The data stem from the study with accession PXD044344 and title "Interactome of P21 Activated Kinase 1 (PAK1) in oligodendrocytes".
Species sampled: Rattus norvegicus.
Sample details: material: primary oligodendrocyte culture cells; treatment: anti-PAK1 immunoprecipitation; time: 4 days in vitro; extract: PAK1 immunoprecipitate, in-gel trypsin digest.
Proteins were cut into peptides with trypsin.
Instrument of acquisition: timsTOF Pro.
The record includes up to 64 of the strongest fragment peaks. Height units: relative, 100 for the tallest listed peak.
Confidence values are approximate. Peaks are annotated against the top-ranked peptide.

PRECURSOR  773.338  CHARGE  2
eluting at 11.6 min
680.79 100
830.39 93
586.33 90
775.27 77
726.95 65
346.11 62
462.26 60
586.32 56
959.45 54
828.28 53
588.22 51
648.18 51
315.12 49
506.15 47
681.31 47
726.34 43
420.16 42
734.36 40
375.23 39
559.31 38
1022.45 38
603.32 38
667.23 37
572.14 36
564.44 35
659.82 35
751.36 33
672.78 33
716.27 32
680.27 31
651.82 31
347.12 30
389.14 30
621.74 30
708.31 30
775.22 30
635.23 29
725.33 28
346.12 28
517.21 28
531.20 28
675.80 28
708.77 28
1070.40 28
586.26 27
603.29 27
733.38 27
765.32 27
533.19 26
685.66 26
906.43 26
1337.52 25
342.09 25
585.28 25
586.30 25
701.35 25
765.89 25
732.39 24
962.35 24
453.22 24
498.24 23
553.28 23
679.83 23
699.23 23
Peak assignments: {"346.12": "b(3)", "375.23": "y(3)", "531.20": "b(5)", "586.33": "y(5)", "588.22": "b(6)", "680.79": "y(12)++", "701.35": "y(6)", "716.27": "b(7)", "828.28": "b(8)-NH3", "830.39": "y(7)"}
Putative IDs:
- [Carbamidomethyl]-GAC[Carbamidomethyl]GQGQEDPNSLR, 0.70